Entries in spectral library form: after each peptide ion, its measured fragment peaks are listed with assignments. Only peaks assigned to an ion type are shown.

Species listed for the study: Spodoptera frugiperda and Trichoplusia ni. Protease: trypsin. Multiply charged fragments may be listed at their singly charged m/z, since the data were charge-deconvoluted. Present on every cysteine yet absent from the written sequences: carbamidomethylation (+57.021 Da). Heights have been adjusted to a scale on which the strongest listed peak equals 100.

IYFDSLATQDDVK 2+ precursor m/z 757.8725
BEGIN PEAKS
120.081  26 = imm(F)
129.103  8 = y1-H2O
130.087  6 = y1-NH3
136.076  100 = imm(Y)
147.113  13 = y1
173.129  4 = int(SL-CO)
201.124  5 = int(SL)
230.114  6 = int(TQ)
235.108  5 = int(FD-CO)
246.182  15 = y2
249.160  96 = a2
263.103  10 = int(FD)
277.155  38 = b2
283.144  16 = int(YF-CO)
298.140  7 = int(DSL-H2O)
311.141  6 = int(YF)
316.151  5 = int(DSL)
332.125  9 = int(FDS-H2O)
345.140  4 = int(TQD)
350.135  11 = int(FDS)
359.120  6 = int(QDD)
361.209  8 = y3
387.188  5 = int(DSLA)
426.165  8 = int(YFD)
460.168  10 = int(TQDD)
476.236  12 = y4
587.269  5 = y5-NH3
604.294  9 = y5
705.341  25 = y6
776.378  31 = y7
889.464  11 = y8
976.496  19 = y9
1091.522  18 = y10
1220.576  4 = y11-H2O
1238.591  25 = y11
1401.656  4 = y12
END PEAKS
Posterior probability: 99%

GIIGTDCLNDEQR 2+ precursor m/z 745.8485
BEGIN PEAKS
133.043  7 = imm(C(cam))
143.118  91 = a2
158.092  5 = y1-NH3
159.076  8 = int(GT)
171.113  61 = b2
175.119  31 = y1
228.134  7 = int(LN)
272.160  6 = int(IGT)
276.065  7 = int(DC)
284.196  9 = b3
286.150  7 = y2-NH3
303.177  42 = y2
341.218  5 = b4
387.186  7 = int(IGTD)
414.208  5 = y3-H2O
432.219  42 = y3
547.247  20 = y4
644.262  10 = y5-NH3
661.289  54 = y5
774.372  34 = y6
917.374  9 = y7-NH3
934.402  64 = y7
1049.429  44 = y8
1132.463  7 = y9-H2O
1150.477  28 = y9
1189.485  37 = y10-H2O
1207.498  100 = y10
1302.570  10 = y11-H2O
1320.582  18 = y11
END PEAKS
Posterior probability: 99%

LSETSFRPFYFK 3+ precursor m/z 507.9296
BEGIN PEAKS
120.081  47 = imm(F)
129.102  54 = y1-H2O
130.086  22 = y1-NH3
136.076  100 = imm(Y)
147.113  28 = y1
173.129  16 = a2
183.113  6 = b2-H2O
201.123  11 = b2
276.171  16 = y2-H2O
294.181  21 = y2
1004.536  5 = y7
1091.567  13 = y8
1192.613  20 = y9
1408.688  11 = y11
END PEAKS
Posterior probability: 99%